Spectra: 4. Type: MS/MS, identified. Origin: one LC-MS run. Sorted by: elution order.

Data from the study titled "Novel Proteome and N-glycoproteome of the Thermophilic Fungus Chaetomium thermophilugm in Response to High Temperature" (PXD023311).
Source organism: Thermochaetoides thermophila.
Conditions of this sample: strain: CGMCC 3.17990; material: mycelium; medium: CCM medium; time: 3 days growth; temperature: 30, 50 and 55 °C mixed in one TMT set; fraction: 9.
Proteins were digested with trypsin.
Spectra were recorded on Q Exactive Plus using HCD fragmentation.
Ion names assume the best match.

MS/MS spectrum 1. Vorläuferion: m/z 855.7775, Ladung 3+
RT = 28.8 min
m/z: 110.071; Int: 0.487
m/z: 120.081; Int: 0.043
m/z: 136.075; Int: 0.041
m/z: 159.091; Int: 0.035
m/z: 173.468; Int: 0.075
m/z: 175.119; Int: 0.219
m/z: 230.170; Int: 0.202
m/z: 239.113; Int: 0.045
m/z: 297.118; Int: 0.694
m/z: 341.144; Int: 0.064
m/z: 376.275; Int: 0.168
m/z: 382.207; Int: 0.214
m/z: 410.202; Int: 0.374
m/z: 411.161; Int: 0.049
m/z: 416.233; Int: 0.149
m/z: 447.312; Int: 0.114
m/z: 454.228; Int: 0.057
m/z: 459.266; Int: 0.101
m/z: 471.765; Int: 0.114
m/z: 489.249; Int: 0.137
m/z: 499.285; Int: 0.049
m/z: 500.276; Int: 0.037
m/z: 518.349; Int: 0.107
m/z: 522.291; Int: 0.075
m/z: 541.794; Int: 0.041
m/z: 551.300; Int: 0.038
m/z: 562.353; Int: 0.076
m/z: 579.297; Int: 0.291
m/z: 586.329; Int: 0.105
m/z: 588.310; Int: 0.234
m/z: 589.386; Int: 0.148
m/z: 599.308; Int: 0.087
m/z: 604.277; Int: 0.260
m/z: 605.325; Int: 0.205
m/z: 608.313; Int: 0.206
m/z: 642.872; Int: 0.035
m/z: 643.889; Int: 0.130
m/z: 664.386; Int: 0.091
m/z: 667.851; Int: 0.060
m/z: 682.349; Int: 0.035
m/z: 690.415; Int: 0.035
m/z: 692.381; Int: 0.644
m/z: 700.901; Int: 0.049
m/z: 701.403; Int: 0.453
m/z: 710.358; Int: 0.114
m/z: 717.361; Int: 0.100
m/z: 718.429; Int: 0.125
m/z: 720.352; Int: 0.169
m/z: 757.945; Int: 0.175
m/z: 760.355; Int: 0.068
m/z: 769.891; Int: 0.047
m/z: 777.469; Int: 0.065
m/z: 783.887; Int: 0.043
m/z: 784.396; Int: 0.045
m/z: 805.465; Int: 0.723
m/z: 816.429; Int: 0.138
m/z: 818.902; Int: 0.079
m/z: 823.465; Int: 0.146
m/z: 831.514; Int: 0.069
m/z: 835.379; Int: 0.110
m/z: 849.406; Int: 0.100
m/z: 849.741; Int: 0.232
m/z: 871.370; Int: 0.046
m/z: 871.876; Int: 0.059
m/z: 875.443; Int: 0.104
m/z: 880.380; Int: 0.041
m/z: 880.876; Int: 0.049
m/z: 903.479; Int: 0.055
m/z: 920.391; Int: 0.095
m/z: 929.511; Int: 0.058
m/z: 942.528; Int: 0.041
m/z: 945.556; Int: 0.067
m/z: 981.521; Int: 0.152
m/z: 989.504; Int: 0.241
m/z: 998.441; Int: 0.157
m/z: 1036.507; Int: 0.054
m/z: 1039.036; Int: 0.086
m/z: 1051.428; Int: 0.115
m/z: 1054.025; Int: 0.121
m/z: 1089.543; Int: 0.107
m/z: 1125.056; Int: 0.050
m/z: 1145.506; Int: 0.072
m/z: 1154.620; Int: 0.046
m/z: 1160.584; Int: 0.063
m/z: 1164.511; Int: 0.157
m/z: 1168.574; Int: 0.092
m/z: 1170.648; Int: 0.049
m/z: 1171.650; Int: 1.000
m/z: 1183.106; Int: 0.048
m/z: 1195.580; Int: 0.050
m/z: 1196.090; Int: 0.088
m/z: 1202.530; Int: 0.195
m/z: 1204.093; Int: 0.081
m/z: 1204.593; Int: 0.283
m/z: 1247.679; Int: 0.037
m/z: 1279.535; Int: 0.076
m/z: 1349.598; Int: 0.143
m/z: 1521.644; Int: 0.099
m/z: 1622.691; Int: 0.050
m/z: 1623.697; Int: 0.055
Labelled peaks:
m/z 175.119: y1
m/z 459.266: y5
m/z 588.310: y6
m/z 760.355: y8
m/z 920.391: y9
m/z 1051.428: y10
m/z 1164.511: y11
m/z 1279.535: y12
m/z 818.902: y13 2+
m/z 875.443: y14 2+
m/z 981.521: y16 2+
m/z 1039.036: y17 2+
m/z 489.249: b3
m/z 604.277: b4
m/z 717.361: b5
m/z 816.429: b6
m/z 929.511: b7
m/z 643.889: b8 2+
m/z 701.403: b9 2+
m/z 757.945: b10 2+
m/z 823.465: b11 2+
m/z 903.479: b12 2+
m/z 989.504: b14 2+
m/z 1054.025: b15 2+
m/z 1089.543: b16 2+
m/z 1125.056: b17 2+
m/z 1160.584: b18 2+
m/z 1196.090: b19 2+
m/z 230.170: whole tag
Peptide call: [+229.1629]-GSDDLVIK[+229.1629]DIMC[+57.0215]GDEAAAAR (confidence 0.90)
Formula: C101[13C]8H183N27[15N]2O37S2
Calculated mass: 2564.2980 Da
Intensity explained: 29%
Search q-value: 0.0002
Source protein: Actin-related protein 2 (CTHT_0041870, G0SAD3)
Observed mass: 2564.311 Da
Probable second peptide in the scan: [+229.1629]-ADYIIHTGDFGFYDDTSLER/3 at m/z 855.41, with b2 416.233, b3 579.297, y5 605.325, b4 692.381, y6 720.352, b5 805.465, y7 835.379, b6 942.528, y8 998.441, y9 1145.506, y10 1202.530, y11 1349.598, y13 1521.644, y14 1622.691

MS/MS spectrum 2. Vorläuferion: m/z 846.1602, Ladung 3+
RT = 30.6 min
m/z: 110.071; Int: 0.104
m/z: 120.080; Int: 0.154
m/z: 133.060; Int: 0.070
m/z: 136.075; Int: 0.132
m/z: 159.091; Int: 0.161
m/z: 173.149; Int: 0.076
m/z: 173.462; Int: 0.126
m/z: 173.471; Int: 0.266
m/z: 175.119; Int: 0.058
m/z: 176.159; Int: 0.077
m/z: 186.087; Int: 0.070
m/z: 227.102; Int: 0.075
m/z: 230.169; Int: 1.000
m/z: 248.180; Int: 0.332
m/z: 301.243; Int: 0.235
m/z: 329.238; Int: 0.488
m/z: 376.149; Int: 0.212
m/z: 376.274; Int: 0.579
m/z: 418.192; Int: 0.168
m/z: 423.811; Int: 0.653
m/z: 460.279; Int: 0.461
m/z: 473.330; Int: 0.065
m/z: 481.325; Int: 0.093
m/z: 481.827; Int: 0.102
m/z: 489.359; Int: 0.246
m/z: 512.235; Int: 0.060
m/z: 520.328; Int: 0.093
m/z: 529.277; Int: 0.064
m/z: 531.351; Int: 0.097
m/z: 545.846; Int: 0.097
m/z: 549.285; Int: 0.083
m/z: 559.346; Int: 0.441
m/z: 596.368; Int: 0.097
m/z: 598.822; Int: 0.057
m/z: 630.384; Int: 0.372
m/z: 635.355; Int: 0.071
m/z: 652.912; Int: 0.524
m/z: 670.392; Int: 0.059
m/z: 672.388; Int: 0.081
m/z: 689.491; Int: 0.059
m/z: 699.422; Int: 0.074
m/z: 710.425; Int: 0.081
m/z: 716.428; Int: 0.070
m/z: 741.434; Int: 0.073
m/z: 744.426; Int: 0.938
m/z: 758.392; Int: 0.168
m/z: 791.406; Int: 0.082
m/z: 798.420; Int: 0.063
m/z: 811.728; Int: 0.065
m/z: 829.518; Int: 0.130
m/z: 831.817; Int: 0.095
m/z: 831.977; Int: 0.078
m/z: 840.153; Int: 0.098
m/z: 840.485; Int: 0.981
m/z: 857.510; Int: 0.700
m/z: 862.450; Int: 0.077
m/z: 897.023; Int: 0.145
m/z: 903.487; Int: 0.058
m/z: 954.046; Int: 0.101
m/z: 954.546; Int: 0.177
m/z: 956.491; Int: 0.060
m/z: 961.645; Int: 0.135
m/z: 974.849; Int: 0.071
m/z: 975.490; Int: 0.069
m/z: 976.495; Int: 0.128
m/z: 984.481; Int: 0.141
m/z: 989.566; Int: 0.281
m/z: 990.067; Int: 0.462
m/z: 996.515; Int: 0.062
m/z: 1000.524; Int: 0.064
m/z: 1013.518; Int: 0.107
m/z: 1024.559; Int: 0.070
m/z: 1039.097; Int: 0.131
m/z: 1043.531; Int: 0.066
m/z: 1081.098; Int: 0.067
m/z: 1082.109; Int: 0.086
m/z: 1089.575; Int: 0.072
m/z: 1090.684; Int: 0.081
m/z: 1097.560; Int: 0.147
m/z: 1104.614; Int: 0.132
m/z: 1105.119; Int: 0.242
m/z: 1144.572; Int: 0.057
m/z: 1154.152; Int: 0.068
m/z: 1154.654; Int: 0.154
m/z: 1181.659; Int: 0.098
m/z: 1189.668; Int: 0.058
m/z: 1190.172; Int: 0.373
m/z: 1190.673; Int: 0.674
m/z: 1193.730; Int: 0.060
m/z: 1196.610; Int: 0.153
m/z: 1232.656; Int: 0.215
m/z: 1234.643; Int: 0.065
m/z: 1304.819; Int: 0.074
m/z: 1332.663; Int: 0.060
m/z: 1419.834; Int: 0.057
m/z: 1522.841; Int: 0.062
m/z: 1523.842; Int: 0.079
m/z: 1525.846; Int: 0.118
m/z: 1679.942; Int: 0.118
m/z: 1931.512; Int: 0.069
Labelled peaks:
m/z 376.274: y1
m/z 489.359: y2
m/z 423.811: y3 2+
m/z 961.645: y4
m/z 481.325: y4 2+
m/z 1090.684: y5
m/z 545.846: y5 2+
m/z 596.368: y6 2+
m/z 1304.819: y7
m/z 652.912: y7 2+
m/z 1419.834: y8
m/z 710.425: y8 2+
m/z 840.485: y10 2+
m/z 897.023: y11 2+
m/z 954.046: y12 2+
m/z 989.566: y13 2+
m/z 1039.097: y14 2+
m/z 1104.614: y15 2+
m/z 329.238: b1
m/z 460.279: b2
m/z 559.346: b3
m/z 630.384: b4
m/z 744.426: b5
m/z 857.510: b6
m/z 1232.656: b9
m/z 1024.559: b14 2+
m/z 1081.098: b15 2+
m/z 831.977: y10-NH3 2+
m/z 301.243: a1
m/z 531.351: a3
m/z 716.428: a5
m/z 829.518: a6
m/z 840.153: p-H2O 3+
m/z 186.087: int. AN
m/z 376.149: int. PYD
m/z 136.075: imm. Y
m/z 230.169: whole tag
m/z 481.827: y4 2+ M+1
m/z 954.546: y12 2+ M+1
m/z 990.067: y13 2+ M+1
m/z 1105.119: y15 2+ M+1
Peptide call: [+229.1629]-VMVANLPYDLTEDK[+229.1629]LK[+229.1629] (confidence 0.99)
Formula: C107[13C]12H197N22[15N]3O32S
Calculated mass: 2535.4591 Da
Intensity explained: 64%
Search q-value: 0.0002
Source protein: RRM domain-containing protein (CTHT_0034440, G0S6C7)
Observed mass: 2535.459 Da

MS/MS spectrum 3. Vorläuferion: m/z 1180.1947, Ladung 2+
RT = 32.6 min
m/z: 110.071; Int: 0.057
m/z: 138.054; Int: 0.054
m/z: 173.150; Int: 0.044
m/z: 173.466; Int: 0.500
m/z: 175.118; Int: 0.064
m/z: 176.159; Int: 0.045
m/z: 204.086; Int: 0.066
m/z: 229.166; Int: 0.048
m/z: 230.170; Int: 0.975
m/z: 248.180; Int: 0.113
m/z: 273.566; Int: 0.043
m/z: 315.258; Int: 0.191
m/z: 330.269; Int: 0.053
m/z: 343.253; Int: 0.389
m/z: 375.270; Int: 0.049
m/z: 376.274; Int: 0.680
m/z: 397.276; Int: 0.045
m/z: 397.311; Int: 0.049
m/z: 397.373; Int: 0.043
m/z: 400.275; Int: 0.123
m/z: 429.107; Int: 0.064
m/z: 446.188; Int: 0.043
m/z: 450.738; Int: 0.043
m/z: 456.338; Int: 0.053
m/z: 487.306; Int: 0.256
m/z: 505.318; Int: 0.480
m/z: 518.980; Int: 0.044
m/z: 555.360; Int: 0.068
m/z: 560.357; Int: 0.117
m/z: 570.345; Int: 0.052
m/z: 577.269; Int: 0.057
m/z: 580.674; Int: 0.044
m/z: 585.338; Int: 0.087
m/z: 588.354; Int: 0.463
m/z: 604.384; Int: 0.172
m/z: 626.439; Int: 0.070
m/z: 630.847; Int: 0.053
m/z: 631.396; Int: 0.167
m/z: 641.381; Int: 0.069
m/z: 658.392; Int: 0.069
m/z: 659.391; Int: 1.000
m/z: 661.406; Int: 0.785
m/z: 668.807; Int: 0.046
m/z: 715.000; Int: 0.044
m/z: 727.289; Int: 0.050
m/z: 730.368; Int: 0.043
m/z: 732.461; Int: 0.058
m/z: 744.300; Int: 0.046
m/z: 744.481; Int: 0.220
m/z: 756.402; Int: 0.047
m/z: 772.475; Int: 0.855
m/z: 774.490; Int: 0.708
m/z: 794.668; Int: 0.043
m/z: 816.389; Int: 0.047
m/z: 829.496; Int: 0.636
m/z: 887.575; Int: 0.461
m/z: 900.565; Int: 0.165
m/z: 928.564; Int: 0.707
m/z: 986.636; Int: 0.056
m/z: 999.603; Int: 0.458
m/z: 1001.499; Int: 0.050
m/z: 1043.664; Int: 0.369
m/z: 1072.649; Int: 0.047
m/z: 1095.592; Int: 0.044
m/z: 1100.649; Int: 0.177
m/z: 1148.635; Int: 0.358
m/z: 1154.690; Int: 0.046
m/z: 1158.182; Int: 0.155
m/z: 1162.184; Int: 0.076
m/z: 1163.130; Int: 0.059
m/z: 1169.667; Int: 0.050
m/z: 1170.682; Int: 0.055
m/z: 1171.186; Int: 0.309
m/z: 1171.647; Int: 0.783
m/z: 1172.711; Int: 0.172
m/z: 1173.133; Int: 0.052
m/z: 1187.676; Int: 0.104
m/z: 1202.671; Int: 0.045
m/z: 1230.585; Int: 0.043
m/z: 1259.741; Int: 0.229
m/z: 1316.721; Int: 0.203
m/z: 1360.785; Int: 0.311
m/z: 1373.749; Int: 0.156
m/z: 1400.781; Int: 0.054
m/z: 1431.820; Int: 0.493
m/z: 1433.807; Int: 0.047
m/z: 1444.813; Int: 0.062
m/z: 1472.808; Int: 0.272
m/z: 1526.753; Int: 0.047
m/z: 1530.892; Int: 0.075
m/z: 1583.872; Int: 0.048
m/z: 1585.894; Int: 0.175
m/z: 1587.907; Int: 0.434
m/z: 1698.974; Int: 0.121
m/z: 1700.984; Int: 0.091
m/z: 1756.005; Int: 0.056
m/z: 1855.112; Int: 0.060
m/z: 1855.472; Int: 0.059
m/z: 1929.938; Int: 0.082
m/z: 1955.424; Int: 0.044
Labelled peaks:
m/z 376.274: y1
m/z 505.318: y2
m/z 604.384: y3
m/z 661.406: y4
m/z 774.490: y5
m/z 887.575: y6
m/z 986.636: y7
m/z 1043.664: y8
m/z 1172.711: y9
m/z 1259.741: y10
m/z 1360.785: y11
m/z 1431.820: y12
m/z 1530.892: y13
m/z 1587.907: y14
m/z 1700.984: y15
m/z 343.253: b1
m/z 400.275: b2
m/z 487.306: b3
m/z 588.354: b4
m/z 659.391: b5
m/z 772.475: b6
m/z 829.496: b7
m/z 928.564: b8
m/z 999.603: b9
m/z 1100.649: b10
m/z 1187.676: b11
m/z 1316.721: b12
m/z 1373.749: b13
m/z 1472.808: b14
m/z 1585.894: b15
m/z 1698.974: b16
m/z 1756.005: b17
m/z 1154.690: y9-H2O
m/z 570.345: b4-H2O
m/z 641.381: b5-H2O
m/z 1169.667: b11-H2O
m/z 315.258: a1
m/z 560.357: a4
m/z 631.396: a5
m/z 744.481: a6
m/z 900.565: a8
m/z 1072.649: a10
m/z 1444.813: a14
m/z 1171.186: p-H2O 2+
m/z 230.170: whole tag
Peptide call: [+229.1629]-LGSTAIGVATSEGVILGVEK[+229.1629] (confidence 0.99)
Formula: C99[13C]8H185N23[15N]2O33
Calculated mass: 2358.3776 Da
Intensity explained: 76%
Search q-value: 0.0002
Source protein: Proteasome alpha-type subunits domain-containing protein (CTHT_0029600, G0S8E5)
Observed mass: 2358.375 Da

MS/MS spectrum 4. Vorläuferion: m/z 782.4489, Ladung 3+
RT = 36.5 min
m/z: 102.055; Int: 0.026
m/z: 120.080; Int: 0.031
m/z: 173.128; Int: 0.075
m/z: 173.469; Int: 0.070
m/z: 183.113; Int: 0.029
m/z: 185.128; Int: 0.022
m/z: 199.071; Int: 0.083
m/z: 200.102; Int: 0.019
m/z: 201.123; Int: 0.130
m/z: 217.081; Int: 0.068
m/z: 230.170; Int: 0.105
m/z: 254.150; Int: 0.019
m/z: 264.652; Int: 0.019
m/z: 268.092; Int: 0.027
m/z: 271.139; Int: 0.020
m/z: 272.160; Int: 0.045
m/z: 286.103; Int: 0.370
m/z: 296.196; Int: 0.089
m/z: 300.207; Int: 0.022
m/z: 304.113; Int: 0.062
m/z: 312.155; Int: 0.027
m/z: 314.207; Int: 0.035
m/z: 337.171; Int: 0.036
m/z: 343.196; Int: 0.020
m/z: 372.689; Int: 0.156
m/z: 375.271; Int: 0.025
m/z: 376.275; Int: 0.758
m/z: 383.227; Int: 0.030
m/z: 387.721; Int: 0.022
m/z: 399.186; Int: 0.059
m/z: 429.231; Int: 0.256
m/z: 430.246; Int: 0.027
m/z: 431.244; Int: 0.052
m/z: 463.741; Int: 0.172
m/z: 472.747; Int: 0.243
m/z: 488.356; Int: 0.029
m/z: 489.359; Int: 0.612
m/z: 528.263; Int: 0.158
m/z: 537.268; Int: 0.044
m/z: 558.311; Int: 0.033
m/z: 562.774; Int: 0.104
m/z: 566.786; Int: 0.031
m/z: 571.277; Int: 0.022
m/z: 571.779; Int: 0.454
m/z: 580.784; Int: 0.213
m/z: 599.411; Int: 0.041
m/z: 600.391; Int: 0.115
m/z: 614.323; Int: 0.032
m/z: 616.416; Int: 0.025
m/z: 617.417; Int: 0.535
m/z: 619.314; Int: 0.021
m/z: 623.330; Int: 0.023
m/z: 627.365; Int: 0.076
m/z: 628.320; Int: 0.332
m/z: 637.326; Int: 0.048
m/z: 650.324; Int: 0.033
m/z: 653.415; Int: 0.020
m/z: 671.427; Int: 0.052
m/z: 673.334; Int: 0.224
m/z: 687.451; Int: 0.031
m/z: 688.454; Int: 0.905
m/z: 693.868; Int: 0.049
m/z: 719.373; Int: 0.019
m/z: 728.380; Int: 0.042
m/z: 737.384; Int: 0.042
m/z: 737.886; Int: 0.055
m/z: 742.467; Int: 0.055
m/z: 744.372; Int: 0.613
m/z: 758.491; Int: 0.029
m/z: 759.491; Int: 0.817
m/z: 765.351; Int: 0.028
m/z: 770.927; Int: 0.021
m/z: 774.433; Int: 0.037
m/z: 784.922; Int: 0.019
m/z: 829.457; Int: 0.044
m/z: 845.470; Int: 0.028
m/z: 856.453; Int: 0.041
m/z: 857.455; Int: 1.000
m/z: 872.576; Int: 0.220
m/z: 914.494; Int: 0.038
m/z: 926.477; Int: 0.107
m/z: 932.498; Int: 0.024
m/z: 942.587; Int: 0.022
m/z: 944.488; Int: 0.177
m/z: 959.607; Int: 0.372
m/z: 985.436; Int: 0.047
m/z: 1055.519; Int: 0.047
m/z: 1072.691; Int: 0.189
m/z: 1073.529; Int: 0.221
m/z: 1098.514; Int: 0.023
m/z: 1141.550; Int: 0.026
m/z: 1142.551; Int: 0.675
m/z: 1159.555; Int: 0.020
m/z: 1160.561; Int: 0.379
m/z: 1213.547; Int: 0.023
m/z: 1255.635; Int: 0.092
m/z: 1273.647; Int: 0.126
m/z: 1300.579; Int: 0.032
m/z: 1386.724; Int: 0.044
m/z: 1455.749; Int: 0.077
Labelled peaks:
m/z 376.275: y1
m/z 489.359: y2
m/z 617.417: y3
m/z 688.454: y4
m/z 759.491: y5
m/z 872.576: y6
m/z 959.607: y7
m/z 1072.691: y8
m/z 430.246: b2
m/z 558.311: b3
m/z 673.334: b4
m/z 744.372: b5
m/z 857.455: b6
m/z 944.488: b7
m/z 1073.529: b8
m/z 1160.561: b9
m/z 1273.647: b10
m/z 1386.724: b11
m/z 599.411: y3-H2O
m/z 600.391: y3-NH3
m/z 671.427: y4-NH3
m/z 742.467: y5-NH3
m/z 942.587: y7-NH3
m/z 926.477: b7-H2O
m/z 1055.519: b8-H2O
m/z 1142.551: b9-H2O
m/z 1255.635: b10-H2O
m/z 1455.749: b12-H2O
m/z 829.457: a6
m/z 173.128: int. LS-CO
m/z 183.113: int. LS-H2O
m/z 185.128: int. AL
m/z 199.071: int. SE-H2O
m/z 200.102: int. AQ
m/z 201.123: int. LS
m/z 217.081: int. SE
m/z 254.150: int. ALS-H2O
m/z 271.139: int. AAQ
m/z 272.160: int. ALS
m/z 286.103: int. SES-H2O
m/z 296.196: int. SIL-H2O
m/z 304.113: int. SES
m/z 314.207: int. SIL
m/z 343.196: int. SLAA
m/z 102.055: imm. E
m/z 230.170: whole tag
Peptide call: [+229.1629]-AEQDALSESILSLAAQLK[+229.1629] (confidence 0.99)
Formula: C97[13C]8H179N23[15N]2O34
Calculated mass: 2344.3255 Da
Intensity explained: 73%
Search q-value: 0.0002
Source protein: Synaptobrevin (CTHT_0070880, G0SFH8)
Observed mass: 2344.325 Da